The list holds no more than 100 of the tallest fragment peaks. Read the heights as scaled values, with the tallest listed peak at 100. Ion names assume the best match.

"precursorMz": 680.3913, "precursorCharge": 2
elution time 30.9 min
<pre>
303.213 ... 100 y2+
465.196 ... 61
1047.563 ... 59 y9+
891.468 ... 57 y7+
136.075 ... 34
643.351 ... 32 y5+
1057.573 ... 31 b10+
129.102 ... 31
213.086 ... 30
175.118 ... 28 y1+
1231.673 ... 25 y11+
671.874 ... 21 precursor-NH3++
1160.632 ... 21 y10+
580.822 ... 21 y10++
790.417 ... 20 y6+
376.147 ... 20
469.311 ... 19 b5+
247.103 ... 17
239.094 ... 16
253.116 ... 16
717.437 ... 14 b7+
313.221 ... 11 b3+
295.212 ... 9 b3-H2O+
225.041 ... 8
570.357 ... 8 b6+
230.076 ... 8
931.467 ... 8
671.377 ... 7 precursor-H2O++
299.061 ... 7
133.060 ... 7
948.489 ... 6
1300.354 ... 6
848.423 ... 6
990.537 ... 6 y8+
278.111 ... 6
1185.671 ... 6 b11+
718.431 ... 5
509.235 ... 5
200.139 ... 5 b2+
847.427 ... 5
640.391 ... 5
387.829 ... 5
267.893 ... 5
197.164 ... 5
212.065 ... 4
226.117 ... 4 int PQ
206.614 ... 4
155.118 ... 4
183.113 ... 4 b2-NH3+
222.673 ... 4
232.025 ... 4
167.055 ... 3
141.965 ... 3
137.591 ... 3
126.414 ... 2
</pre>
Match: KAIGVTFPQDKR
Est. probability: 99%
Modifications: none; Elemental formula: C61H102N18O17; Precursor error: +0.7 ppm; Explained intensity: 59%; Cleavages seen: 9 of 11; Protein match: Trans-1,2-dihydrobenzene-1,2-diol dehydrogenase (DHDH, Q9UQ10); Observed mass: 1358.768 Da

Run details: Sample source (organism): Homo sapiens. Peptides were generated by digestion with trypsin. Fragmentation technique: HCD.